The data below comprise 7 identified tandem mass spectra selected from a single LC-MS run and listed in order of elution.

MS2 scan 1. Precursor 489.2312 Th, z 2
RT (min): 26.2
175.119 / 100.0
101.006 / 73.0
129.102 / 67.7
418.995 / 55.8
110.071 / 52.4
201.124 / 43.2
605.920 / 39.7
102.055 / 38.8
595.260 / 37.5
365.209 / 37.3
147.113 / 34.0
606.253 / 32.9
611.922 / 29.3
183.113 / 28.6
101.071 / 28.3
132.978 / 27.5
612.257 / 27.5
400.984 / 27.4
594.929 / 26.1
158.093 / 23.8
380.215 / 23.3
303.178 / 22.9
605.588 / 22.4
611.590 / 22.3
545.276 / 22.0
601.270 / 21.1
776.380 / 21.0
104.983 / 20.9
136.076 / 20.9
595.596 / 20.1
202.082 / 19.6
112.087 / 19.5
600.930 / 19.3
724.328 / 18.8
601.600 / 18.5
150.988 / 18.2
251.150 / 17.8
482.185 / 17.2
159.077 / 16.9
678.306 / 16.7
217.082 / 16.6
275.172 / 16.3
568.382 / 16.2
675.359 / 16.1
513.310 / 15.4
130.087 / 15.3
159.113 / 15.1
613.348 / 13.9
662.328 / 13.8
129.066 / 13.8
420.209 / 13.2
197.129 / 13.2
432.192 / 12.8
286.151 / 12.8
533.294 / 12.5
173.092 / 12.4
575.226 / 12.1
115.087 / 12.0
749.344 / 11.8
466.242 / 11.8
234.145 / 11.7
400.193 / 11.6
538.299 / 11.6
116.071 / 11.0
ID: SNNELDASK - 90%
What each peak is: 102.055 = Imm-E, 129.102 = y1-H2O, 130.087 = y1-NH3, 147.113 = y1, 202.082 = b2, 234.145 = y2, 420.209 = y4, 533.294 = y5, 776.380 = y7

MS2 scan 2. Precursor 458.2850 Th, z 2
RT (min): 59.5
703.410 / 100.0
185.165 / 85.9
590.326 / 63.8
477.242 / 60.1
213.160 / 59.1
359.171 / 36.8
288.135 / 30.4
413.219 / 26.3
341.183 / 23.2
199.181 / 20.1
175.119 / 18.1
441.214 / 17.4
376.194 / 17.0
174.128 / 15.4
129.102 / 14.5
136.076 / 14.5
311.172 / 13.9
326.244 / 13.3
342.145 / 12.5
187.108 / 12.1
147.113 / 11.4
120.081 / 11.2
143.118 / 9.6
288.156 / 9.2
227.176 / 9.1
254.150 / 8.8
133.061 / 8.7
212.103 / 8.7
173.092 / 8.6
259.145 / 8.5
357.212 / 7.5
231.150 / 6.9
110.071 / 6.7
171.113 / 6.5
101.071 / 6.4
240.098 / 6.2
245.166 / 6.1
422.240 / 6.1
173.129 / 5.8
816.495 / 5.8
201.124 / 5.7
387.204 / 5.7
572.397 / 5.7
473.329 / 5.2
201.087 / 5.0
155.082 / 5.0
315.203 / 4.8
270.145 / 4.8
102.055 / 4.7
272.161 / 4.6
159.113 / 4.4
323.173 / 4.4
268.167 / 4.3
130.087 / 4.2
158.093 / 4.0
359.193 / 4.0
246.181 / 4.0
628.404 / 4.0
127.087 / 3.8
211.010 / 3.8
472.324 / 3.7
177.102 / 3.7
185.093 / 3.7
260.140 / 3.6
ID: VIILTGSGR - 99%
What each peak is: 158.093 = y1-NH3, 175.119 = y1, 185.165 = a2, 199.181 = int. II-CO, 213.160 = b2, 227.176 = int. II, 254.150 = int. LTG-H2O, 272.161 = int. LTG, 326.244 = b3, 359.171 = y4-NH3, 359.193 = int. LTGS, 376.194 = y4, 477.242 = y5, 590.326 = y6, 703.410 = y7, 816.495 = y8

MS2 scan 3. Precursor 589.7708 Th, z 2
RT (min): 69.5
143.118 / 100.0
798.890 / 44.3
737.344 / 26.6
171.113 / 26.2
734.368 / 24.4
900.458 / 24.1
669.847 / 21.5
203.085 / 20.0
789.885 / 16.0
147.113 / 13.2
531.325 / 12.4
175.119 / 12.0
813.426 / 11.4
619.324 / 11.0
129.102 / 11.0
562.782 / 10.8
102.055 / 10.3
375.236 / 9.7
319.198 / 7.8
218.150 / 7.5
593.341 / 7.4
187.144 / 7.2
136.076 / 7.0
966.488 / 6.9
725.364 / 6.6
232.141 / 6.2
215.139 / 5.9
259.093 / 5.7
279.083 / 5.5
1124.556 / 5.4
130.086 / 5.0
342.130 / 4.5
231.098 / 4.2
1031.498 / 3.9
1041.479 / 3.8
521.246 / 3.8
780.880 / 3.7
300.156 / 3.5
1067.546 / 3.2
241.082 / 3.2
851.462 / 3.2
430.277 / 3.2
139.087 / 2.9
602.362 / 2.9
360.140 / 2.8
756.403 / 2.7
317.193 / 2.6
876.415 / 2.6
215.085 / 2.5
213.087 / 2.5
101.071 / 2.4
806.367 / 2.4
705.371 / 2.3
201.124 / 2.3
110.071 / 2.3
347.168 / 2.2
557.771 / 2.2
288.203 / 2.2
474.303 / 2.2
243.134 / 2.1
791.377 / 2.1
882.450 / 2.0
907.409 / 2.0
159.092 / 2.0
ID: M(ox)MSGYYLAAR - 85%; alternatively MM(ox)SGYYLAAR - 5%
What each peak is, taking the likeliest candidate: 136.076 = Imm-Y, 175.119 = y1, 215.085 = b2-CH4SO, 279.083 = b2, 317.193 = y3, 430.277 = y4, 557.771 = precursor-CH4SO^2+, 593.341 = y5, 756.403 = y6, 813.426 = y7, 882.450 = y8-H2O, 900.458 = y8, 1031.498 = y9

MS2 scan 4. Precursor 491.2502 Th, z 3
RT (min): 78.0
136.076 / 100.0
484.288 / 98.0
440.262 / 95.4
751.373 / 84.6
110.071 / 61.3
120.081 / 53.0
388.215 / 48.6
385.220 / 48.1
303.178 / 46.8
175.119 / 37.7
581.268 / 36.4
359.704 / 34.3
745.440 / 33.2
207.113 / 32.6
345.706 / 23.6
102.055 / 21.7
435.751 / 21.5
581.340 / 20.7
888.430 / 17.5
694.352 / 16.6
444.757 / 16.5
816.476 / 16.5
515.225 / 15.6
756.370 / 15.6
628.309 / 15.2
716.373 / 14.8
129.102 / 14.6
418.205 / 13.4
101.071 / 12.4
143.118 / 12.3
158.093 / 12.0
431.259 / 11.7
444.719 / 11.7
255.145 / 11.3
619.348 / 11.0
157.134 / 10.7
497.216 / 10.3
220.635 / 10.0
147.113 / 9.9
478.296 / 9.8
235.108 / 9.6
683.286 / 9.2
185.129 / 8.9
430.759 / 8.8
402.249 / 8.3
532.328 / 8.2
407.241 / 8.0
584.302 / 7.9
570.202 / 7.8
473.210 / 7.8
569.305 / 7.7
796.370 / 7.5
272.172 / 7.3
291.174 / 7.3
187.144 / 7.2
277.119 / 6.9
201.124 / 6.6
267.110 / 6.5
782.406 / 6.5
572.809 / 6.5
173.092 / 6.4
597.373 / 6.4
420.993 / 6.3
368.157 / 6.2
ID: EHTFIQFEPAPR - 99%
What each peak is: 101.071 = Imm-Q, 102.055 = a1, 110.071 = Imm-H, 120.081 = Imm-F, 158.093 = y1-NH3, 175.119 = y1, 220.635 = y4^2+, 255.145 = y2-NH3, 267.110 = b2, 272.172 = y2, 368.157 = b3, 440.262 = y4, 497.216 = b4-H2O, 515.225 = b4, 569.305 = y5, 628.309 = b5, 716.373 = y6, 756.370 = b6

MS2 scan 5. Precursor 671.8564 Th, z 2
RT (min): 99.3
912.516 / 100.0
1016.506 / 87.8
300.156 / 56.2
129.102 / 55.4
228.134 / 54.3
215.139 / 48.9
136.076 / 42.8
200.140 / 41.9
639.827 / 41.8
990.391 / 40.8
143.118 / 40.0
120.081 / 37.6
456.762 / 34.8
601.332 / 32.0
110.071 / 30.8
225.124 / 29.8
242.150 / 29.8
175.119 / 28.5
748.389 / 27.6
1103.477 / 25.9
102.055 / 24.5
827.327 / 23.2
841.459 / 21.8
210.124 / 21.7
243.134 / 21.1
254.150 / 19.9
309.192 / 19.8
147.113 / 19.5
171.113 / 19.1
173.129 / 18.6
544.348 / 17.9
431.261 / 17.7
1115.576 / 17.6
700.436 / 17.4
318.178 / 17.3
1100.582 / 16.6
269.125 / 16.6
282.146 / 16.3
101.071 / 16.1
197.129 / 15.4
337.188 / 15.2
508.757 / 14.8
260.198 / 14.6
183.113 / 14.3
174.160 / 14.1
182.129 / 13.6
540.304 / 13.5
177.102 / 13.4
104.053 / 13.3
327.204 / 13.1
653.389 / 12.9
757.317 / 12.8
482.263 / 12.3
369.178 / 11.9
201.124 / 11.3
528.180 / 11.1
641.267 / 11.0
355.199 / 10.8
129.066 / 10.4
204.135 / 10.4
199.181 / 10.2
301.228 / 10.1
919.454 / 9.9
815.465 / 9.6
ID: ELGMPDGVLINGK - 99%
What each peak is: 102.055 = a1, 104.053 = Imm-M, 129.102 = y1-H2O, 147.113 = y1, 204.135 = y2, 215.139 = a2, 225.124 = b2-H2O, 243.134 = b2, 282.146 = b3-H2O, 300.156 = b3, 318.178 = y3, 369.178 = int. PDGV, 431.261 = y4, 456.762 = y9^2+, 482.263 = int. PDGVL, 544.348 = y5, 700.436 = y7, 815.465 = y8, 912.516 = y9, 1100.582 = y11

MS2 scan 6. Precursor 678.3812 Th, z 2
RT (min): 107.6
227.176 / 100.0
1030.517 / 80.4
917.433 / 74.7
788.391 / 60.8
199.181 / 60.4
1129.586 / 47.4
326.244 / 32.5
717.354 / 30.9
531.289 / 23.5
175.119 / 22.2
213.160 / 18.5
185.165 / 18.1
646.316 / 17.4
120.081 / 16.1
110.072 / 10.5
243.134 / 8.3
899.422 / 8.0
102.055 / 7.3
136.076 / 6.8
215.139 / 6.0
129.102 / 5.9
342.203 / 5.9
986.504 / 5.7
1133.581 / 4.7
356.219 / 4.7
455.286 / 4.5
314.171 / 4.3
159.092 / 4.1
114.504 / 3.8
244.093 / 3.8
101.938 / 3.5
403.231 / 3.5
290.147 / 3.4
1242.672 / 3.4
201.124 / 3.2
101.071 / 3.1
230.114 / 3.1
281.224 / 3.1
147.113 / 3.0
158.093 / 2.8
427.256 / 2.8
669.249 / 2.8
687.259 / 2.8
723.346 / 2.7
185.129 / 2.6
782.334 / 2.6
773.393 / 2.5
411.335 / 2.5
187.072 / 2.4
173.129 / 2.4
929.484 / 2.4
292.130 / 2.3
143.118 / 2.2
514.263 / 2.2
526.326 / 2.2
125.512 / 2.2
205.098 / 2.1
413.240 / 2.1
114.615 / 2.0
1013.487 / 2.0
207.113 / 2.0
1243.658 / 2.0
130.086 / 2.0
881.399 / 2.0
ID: LLVLEAADQLDR - 99%
What each peak is: 101.071 = Imm-Q, 102.055 = Imm-E, 158.093 = y1-NH3, 175.119 = y1, 185.165 = int. LV-CO, 187.072 = int. AD, 199.181 = a2, 213.160 = int. LV, 215.139 = int. LE-CO, 227.176 = b2, 243.134 = int. LE, 244.093 = int. DQ, 290.147 = y2, 314.171 = int. LEA, 326.244 = b3, 342.203 = int. VLE, 403.231 = y3, 413.240 = int. VLEA, 455.286 = int. LVLE, 514.263 = y4-NH3, 531.289 = y4, 646.316 = y5, 717.354 = y6, 788.391 = y7, 899.422 = y8-H2O, 917.433 = y8, 1013.487 = y9-NH3, 1030.517 = y9, 1129.586 = y10, 1242.672 = y11

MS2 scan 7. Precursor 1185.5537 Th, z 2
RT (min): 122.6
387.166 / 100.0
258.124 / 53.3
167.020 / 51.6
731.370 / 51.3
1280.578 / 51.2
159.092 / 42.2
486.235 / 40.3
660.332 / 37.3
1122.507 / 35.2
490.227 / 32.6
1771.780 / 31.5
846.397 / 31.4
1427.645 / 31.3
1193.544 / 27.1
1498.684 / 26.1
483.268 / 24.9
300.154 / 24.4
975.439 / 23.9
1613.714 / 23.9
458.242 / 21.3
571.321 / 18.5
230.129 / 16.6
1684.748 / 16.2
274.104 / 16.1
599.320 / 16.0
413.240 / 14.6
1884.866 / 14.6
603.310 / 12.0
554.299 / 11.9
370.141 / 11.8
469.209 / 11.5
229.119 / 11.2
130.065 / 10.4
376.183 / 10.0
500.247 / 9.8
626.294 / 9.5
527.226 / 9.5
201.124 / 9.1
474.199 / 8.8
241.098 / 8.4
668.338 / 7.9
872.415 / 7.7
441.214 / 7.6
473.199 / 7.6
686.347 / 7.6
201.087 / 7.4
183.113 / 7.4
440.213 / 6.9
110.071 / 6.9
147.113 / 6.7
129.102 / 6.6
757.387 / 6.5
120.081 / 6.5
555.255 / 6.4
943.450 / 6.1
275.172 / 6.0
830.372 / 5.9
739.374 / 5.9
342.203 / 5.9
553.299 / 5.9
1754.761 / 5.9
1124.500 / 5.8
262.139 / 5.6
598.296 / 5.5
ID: WAEVLSADAFSAFEDAGLDDIK - 90%
What each peak is: 120.081 = Imm-F, 129.102 = y1-H2O, 147.113 = y1, 159.092 = Imm-W, 183.113 = int. LS-H2O, 201.087 = int. AE, 201.124 = int. LS, 229.119 = int. EV, 230.129 = a2, 258.124 = b2, 274.104 = int. SAD, 300.154 = int. AEV, 342.203 = int. EVL, 387.166 = b3, 413.240 = int. AEVL, 458.242 = a4, 486.235 = b4, 571.321 = a5, 599.320 = b5, 668.338 = b6-H2O, 686.347 = b6, 739.374 = b7-H2O, 757.387 = b7, 872.415 = b8, 943.450 = b9, 1280.578 = y12, 1427.645 = y13, 1498.684 = y14, 1613.714 = y15, 1684.748 = y16, 1754.761 = y17-NH3, 1771.780 = y17, 1884.866 = y18

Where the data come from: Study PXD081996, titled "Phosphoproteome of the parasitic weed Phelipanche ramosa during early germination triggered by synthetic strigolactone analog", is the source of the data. Phenol protein extraction with phosphatase inhibitors, SP3 trypsin digestion, TiO2 phosphopeptide enrichment; nanoLC (PepMap Neo C18, 120 min gradient) on Orbitrap Exploris 240, data-dependent HCD, label-free. Sample details: organism: Phelipanche ramosa; material: seeds. The protease here was trypsin. Recorded with HCD fragmentation (instrument: Orbitrap Exploris 240).